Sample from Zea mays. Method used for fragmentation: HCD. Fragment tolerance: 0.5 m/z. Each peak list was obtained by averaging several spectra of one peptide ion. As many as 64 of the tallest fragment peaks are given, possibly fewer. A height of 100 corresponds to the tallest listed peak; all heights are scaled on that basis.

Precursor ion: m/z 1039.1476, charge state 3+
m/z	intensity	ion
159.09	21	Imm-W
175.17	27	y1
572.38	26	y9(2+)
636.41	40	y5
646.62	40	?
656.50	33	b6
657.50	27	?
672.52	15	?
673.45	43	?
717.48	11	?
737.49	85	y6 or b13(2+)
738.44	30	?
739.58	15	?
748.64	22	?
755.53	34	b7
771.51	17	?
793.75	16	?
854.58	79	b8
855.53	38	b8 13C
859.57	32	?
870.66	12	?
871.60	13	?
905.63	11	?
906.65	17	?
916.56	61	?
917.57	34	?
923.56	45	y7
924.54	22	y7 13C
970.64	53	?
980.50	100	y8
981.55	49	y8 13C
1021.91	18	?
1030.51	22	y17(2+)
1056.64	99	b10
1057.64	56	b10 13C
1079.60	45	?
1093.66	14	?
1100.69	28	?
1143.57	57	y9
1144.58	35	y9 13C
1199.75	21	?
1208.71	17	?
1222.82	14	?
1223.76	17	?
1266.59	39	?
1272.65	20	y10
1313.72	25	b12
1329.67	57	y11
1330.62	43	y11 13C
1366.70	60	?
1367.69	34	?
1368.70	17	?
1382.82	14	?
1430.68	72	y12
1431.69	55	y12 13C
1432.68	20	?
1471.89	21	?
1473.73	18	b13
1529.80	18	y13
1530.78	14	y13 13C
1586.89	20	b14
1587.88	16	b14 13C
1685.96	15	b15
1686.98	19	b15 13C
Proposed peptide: VVVSDRVVDSPC[Carbamidomethyl]C[Carbamidomethyl]LVTGEYGWTANM[Oxidation]ER - 0.99
Mods: carbamidomethylation on C12, carbamidomethylation on C13 and oxidation on M25
Calculated monoisotopic mass: 3114.4209 Da
Intensity explained: 60%
Order taken from the database: V1-R6, D9-S10, P11-C12, W21-T22, A23-E26